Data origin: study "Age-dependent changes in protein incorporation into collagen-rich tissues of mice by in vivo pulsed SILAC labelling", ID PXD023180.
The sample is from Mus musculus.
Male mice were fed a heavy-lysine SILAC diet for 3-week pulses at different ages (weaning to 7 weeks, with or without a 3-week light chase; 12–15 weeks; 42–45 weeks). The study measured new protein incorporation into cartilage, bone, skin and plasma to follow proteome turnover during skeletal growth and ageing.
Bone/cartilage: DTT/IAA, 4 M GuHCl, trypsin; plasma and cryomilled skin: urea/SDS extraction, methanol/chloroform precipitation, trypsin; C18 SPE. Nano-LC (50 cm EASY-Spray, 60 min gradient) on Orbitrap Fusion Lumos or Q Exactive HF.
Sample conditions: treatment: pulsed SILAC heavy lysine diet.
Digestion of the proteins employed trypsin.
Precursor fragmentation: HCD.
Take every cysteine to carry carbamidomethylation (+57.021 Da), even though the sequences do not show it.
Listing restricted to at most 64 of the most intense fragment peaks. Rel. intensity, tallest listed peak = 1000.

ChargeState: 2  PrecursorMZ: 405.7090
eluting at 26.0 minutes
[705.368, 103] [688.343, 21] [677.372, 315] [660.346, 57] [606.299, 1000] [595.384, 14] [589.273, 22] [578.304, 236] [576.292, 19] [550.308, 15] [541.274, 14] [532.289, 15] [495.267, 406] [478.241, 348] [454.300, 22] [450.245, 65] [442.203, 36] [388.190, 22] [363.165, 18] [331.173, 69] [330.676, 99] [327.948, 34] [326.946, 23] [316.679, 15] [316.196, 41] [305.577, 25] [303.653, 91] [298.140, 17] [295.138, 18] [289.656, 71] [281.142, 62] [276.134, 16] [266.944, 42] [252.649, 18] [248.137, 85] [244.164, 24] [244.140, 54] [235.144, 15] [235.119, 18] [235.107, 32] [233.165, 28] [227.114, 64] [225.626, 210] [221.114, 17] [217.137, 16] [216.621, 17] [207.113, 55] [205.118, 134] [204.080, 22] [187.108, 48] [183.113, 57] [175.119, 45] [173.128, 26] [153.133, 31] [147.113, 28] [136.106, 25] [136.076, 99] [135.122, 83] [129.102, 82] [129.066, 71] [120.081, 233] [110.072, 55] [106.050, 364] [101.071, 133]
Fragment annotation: y1+ +S 106.050; y2+ +V 205.118; b2+ +SR 244.140; b3+ +S 331.173; b4+ +F 478.241; b5+ +Q 606.299; b5++ 303.653; b6+ +V 705.368; y2-H2O+ 187.108; b2-NH3+ 227.114; b5-NH3+ 589.273; b5-NH3++ 295.138; b6-NH3+ 688.343; a4+ 450.245; a5+ 578.304; a6+ 677.372; internal-SF-CO 207.113; internal-SF 235.107; internal-FQ-CO 248.137; internal-FQ 276.134; internal-SFQ 363.165; immonium Q 101.071; immonium F 120.081
Hits:
* SRSFQVS (prob. 95%)
Formula: C34H55N11O12
Intensity explained: 63%
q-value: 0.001
Source protein: Osteopontin (Spp1, P10923)
Precursor neutral mass: 809.403 Da
Termini: one end was not made by the enzyme